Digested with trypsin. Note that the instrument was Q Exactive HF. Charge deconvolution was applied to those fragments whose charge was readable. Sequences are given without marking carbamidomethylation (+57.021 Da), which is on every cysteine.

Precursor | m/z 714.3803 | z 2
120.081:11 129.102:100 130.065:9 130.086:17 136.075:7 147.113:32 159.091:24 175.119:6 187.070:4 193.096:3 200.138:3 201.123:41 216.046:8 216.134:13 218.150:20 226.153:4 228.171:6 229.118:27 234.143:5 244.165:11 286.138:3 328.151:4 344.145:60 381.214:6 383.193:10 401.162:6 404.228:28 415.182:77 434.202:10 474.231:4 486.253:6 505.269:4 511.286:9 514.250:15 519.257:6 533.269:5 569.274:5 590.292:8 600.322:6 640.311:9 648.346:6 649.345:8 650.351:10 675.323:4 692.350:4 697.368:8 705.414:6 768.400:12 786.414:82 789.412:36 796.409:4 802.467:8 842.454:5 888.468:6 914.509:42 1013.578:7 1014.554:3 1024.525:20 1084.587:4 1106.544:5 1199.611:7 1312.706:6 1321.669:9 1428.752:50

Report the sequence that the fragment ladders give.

The precursor has m/z 714.3803 and charge 2+, which gives a neutral mass of 1426.746 Da.

y ions, from the C-terminus, starting at water plus a proton (19.018):
y1 147.113: +128.095 = K
y2 218.150: +71.037 = A
y3 404.228: +186.078 = W
y4 519.257: +115.029 = D
y5 590.292: +71.035 = A
y7 786.414: +196.122 = a gap that could be P + V
y8 914.509: +128.095 = K
y9 1013.578: +99.069 = V
From the last y ion up to MH+: 414.18 = a gap that this step does not resolve

b series, reading in from the N-terminus, initial value a proton (1.007):
b2 229.118: +228.111 = a gap that could be D + L/I, or E + V, or M + P
b3 344.145: +115.027 = D
b4 415.182: +71.037 = A
b5 514.250: +99.068 = V
b? 1024.525: +510.275 = a gap that this step does not resolve
From: last b ion; to: whole peptide (MH+ - H2O); difference: 385.22 = a gap that this step does not resolve

Reading, N- to C-terminus: [228.111]DAVK[196.122]ADWAK (unresolved stretches are given as masses).

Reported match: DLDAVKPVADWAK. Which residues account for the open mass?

228.111 Da is DL, whose residues add up to 228.111.
196.122 Da is PV, whose residues add up to 196.121.
The peptide's calculated mass is 1426.746 Da.

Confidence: 99%
Assignments:
- 147.113: y(1)
- 218.150: y(2)
- 404.228: y(3)
- 519.257: y(4)
- 590.292: y(5)
- 786.414: y(7)
- 914.509: y(8)
- 1013.578: y(9)
- 600.322: y(11)++
- 229.118: b(2)
- 344.145: b(3)
- 415.182: b(4)
- 514.250: b(5)
- 1024.525: b(10)
- 129.102: y(1)-H2O
- 130.086: y(1)-NH3
- 200.138: y(2)-H2O
- 768.400: y(7)-H2O
- 201.123: a(2)
- 486.253: a(5)
- 187.070: DA internal
- 226.153: KP internal
- 228.171: VK internal
- 286.138: DAV internal
- 383.193: PVAD internal
- 569.274: PVADW internal
- 640.311: PVADWA internal
- 159.091: W immonium